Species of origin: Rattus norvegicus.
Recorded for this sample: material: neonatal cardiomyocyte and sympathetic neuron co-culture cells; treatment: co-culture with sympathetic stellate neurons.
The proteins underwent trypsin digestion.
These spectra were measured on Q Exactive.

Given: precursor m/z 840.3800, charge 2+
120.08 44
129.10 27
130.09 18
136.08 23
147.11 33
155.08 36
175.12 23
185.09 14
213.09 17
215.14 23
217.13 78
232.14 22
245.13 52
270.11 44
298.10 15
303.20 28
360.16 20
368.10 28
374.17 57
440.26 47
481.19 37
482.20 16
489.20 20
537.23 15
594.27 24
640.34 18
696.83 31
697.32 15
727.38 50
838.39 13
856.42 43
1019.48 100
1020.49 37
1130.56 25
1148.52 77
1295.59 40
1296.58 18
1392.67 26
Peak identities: 147.11 = y1; 303.20 = y3; 440.26 = y4; 640.34 = y6; 727.38 = y7; 856.42 = y8; 1019.48 = y9; 1148.52 = y10; 1295.59 = y11; 696.83 = y12++; 129.10 = y1-H2O; 130.09 = y1-NH3; 155.08 = b2-H2O; 270.11 = b3-H2O; 185.09 = DP-CO internal; 213.09 = DP internal; 360.16 = DPF internal; 374.17 = PFE internal; 120.08 = imm. F; 136.08 = imm. Y
Possible peptides: {"ATDPFEYESAEHGVK": "99%"}
PTMs: none
Theoretical neutral mass: 1678.7475 Da
Explained intensity: 61%
Cleavages seen: 10 of 14
Observed mass: 1678.745 Da
Residues whose order the peaks leave open: A1-D3, A10-E11, G13-V14